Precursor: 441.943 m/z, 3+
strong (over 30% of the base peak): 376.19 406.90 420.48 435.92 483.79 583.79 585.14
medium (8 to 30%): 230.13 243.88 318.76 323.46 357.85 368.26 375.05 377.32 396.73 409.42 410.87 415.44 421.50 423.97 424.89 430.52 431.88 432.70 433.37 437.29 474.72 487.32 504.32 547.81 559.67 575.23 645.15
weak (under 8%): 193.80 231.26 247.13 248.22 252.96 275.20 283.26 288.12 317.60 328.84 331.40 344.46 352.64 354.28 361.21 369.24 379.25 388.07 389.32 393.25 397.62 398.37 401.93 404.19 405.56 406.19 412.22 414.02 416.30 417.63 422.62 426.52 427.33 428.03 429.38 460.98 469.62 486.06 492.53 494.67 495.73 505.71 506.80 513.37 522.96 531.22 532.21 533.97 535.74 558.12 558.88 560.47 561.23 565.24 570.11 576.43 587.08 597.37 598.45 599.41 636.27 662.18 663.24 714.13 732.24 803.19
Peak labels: prec-H2O+++ at 435.92; y(1)+ at 376.19; y(3)+ at 575.23; y(2)+ at 504.32; b(5)++ at 410.87; b(6)++ at 474.72; y(2)-NH3+ at 487.32; b(4)++ at 375.05; y(1)+ isotope at 377.32
Best hit: [TMT6plex]-RYLSAQK[TMT6plex] [0.90]
Modifications: a TMT 6/10/11-plex tag on the N-terminus and a TMT 6/10/11-plex tag on K7
Molecular formula: C54[13C]8H104N14[15N]2O15
Theoretical neutral mass: 1322.8076 Da
Cleavages seen: 3 of 6
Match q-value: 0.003
Source protein: Carnitine O-palmitoyltransferase 2, mitochondrial (Cpt2, P52825)
Protein positions: 63-69
Neutral mass: 1322.807 Da
Stretches of unproven order: R1-S4

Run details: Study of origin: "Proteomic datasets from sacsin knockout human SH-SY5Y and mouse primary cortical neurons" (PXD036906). Source species: Mus musculus. Digestion enzyme: trypsin. Fragment ions were generated by CID. Fragments were measured at unit resolution, so match them within 0.5 m/z.